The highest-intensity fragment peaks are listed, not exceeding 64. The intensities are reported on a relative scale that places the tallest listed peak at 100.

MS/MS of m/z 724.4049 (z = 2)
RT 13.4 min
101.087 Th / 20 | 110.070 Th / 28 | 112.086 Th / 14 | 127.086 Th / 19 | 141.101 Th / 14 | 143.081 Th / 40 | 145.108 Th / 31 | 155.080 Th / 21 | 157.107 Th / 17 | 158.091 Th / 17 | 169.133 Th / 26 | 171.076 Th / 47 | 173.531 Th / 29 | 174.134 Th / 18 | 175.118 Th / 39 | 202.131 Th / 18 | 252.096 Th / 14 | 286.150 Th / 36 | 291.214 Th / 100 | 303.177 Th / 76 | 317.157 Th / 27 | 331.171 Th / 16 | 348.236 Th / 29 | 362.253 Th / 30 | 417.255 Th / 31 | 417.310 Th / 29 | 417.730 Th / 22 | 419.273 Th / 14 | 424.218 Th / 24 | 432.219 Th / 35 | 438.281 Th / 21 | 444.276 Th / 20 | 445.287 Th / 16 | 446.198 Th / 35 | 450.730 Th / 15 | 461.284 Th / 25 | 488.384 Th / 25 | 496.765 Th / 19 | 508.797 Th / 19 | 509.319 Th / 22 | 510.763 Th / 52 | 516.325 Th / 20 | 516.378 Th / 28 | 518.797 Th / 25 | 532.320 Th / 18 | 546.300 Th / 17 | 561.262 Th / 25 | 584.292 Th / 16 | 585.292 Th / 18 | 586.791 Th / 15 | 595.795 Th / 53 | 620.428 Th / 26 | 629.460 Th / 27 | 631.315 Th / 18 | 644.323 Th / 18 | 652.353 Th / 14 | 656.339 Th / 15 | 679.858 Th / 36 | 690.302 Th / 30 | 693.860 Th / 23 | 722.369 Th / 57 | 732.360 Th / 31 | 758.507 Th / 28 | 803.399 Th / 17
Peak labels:
303.177 → y2
175.118 → y1
286.150 → y2-NH3
432.219 → y3
145.108 → intact tag
690.302 → y5
417.310 → b1
758.507 → b4
516.378 → b2
629.460 → b3
488.384 → a2
561.262 → y4
444.276 → b5^2
508.797 → b6^2
158.091 → y1-NH3
157.107 → y1-H2O
112.086 → imm R-NH3
Candidate sequences:
- [+144.1021]-K[+144.1021]VLEEEEQR, probability 99%
Mods: an iTRAQ 4-plex tag on the N-terminus and an iTRAQ 4-plex tag on K1 | Chemical formula: C56[13C]6H106N16[15N]2O21 | Intensity explained: 29% | Cleavages seen: 8 of 8 | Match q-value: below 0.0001 | From protein: Caldesmon (CALD1, Q05682) | Precursor neutral mass: 1446.795 Da | Order not shown by the fragments: none

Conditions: Biological source: Homo sapiens. Proteolytic enzyme: trypsin. The measurements used LTQ Orbitrap as the mass spectrometer and HCD for fragmentation.